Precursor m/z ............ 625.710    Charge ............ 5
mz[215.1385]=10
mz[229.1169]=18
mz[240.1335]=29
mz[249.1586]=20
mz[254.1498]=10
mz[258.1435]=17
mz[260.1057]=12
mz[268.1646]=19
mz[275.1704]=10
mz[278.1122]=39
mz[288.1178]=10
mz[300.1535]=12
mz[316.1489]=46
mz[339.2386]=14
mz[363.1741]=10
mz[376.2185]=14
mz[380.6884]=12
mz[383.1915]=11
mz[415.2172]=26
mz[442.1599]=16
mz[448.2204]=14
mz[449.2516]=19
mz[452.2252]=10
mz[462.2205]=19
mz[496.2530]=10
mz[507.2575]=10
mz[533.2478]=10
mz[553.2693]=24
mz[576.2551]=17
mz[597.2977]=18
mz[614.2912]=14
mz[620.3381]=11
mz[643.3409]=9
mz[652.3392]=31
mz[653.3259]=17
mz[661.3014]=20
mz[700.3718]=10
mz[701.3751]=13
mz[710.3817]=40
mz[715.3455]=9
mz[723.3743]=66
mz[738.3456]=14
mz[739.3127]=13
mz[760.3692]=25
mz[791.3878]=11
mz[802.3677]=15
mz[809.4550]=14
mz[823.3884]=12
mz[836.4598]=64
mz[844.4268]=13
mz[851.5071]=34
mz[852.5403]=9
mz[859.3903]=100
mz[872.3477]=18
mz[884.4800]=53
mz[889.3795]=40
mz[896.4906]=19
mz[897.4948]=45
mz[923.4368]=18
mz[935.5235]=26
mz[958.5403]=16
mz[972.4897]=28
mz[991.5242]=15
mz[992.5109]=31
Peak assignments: 889.38 (y8); 760.37 (b7); 661.30 (b6); 462.22 (b8^2+); 923.44 (b8); 872.35 (y8-NH3); 258.14 (y2-NH3); 376.22 (y3); 380.69 (b7^2+); 275.17 (y2); 254.15 (b3-H2O)
Assignment: ALSDHHVYLEGTLLKPNM[+15.9949]VTPGHAC[+47.9847]TQK - 35%
Neutral mass: 3123.514 Da

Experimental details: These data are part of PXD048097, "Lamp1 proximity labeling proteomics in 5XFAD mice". Organism of origin: Mus musculus. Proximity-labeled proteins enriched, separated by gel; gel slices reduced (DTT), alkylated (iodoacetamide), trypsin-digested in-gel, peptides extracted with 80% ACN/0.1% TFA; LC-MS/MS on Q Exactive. Conditions of this sample: treatment: proximity labeling with Lamp1 bait. Proteins were digested with trypsin. The fragmentation method was HCD, and the measurements were made on Q Exactive.